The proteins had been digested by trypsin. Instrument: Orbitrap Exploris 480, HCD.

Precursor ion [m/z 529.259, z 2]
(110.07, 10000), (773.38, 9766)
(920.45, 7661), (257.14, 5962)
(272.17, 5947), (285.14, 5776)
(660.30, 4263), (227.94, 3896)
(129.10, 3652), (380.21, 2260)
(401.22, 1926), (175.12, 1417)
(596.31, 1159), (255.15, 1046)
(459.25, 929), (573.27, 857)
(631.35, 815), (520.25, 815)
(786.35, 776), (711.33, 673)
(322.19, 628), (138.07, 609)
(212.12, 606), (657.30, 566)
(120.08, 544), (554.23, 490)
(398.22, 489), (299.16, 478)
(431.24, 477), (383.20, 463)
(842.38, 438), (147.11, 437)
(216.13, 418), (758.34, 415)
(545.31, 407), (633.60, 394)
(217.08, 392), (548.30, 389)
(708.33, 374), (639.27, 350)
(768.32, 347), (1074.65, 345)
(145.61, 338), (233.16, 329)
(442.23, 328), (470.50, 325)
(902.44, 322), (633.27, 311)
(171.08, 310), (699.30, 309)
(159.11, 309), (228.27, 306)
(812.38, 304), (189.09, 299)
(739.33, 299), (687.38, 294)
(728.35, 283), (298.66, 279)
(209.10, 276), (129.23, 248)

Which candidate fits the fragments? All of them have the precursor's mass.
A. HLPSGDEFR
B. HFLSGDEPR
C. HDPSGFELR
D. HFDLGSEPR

Choice B (HFLSGDEPR). How many b and y ions match? 3 for A, 11 for B, 2 for C and 8 for D.

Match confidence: secure, 99%
Fragment ions:
* 110.07 = imm H
* 120.08 = imm F
* 175.12 = y1+
* 255.15 = y2-NH3+
* 257.14 = a2+
* 272.17 = y2+
* 285.14 = b2+
* 380.21 = b3-H2O+
* 383.20 = y3-H2O+
* 398.22 = b3+
* 401.22 = y3+
* 520.25 = precursor-H2O++
* 573.27 = y5+
* 657.30 = b6+
* 660.30 = y6+
* 773.38 = y7+
* 786.35 = b7+
* 902.44 = y8-H2O+
* 920.45 = y8+